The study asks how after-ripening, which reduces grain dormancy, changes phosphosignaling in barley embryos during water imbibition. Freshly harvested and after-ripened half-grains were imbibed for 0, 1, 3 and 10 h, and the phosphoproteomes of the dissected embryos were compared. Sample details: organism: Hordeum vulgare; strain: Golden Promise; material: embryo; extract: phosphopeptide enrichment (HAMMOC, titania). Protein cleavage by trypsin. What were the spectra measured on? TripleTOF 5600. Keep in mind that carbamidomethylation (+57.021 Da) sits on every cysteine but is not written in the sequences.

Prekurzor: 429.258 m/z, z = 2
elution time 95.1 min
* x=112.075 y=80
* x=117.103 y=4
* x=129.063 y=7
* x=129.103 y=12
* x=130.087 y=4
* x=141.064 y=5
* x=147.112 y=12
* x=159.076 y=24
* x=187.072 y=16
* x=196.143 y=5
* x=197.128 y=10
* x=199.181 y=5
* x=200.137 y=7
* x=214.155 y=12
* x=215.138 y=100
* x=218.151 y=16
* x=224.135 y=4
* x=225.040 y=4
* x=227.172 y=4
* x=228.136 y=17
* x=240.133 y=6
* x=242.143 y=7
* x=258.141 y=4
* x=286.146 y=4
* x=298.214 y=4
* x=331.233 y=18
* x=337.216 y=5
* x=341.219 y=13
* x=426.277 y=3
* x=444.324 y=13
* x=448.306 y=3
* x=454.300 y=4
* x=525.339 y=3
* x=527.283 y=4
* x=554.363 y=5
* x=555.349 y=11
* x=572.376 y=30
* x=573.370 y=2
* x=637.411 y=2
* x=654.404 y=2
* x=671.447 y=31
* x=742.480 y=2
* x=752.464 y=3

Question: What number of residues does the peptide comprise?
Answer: Residue count: 8.

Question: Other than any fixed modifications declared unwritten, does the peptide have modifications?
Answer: The answer is no.

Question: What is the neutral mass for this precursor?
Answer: With 1.00728 as the proton mass, (m/z − 1.00728) × 2 = 856.501 Da.

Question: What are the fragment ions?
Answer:
- 147.11: y1
- 218.15: y2
- 331.23: y3
- 444.32: y4
- 572.38: y5
- 671.45: y6
- 742.48: y7
- 187.07: b2
- 527.28: b5
- 129.10: y1-H2O
- 130.09: y1-NH3
- 555.35: y5-NH3
- 159.08: a2
- 258.14: a3
- 298.21: internal-IIA
- 341.22: internal-VQI
- 454.30: internal-VQII

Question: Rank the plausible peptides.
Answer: DAVQIIAK (confident)